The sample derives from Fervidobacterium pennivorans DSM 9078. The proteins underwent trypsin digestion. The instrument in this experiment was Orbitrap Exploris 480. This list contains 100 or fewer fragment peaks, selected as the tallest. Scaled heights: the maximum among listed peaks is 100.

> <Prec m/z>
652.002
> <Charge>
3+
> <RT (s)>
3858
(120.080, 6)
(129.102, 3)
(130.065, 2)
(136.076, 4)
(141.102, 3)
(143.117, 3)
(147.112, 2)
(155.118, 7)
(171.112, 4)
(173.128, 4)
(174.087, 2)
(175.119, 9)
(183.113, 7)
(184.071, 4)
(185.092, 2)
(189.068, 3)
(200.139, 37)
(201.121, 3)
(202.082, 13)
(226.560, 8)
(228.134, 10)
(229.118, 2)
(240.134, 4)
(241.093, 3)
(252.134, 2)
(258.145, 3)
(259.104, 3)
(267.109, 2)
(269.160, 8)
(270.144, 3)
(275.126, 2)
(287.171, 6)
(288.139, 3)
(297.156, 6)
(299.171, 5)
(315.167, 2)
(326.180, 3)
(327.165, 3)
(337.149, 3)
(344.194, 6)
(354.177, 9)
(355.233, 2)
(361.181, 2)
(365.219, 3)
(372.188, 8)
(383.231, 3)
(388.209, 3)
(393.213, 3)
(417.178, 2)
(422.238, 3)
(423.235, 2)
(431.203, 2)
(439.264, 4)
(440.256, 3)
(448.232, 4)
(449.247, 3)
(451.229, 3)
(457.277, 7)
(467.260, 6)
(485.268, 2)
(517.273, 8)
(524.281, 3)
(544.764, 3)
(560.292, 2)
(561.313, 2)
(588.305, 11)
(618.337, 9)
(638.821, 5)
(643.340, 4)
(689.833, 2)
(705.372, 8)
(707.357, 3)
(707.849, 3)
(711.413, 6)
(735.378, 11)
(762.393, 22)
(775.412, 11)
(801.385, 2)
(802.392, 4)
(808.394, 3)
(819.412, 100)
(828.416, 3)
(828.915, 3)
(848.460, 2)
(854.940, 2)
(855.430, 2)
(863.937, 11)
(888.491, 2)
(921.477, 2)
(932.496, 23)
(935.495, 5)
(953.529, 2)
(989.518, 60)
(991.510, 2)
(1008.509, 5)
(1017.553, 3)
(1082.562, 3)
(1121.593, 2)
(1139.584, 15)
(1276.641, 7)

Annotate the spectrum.
mz,ion
175.119,y1 +R
361.181,y3 +GE
517.273,y5 +GV
588.305,y6 +A
735.378,y7 +F
848.460,y8 +I
935.495,y9 +S
1082.562,y10 +F
1139.584,y11 +G
1276.641,y12 +H
638.821,y12 2+
707.357,y13 2+ +H
828.416,y15 2+ +IE
863.937,y16 2+ +A
228.134,b2 +NI
299.171,b3 +A
819.412,y15-H2O 2+
855.430,y16-NH3 2+
544.764,b10-H2O 2+
200.139,a2
173.128,internal SI-CO
183.113,internal SI-H2O
201.121,internal SI
267.109,internal EH
275.126,internal HH
451.229,internal AIEH
120.080,immonium F
828.915,y15 2+ isotope

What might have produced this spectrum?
{"NIAIEHHGFSIFAGVGER": "99%"}

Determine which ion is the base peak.
Ion y15-H2O 2+ is the peak at m/z 819.412: the last 15 residues (IEHHGFSIFAGVGER), charge 2+ after loss of water.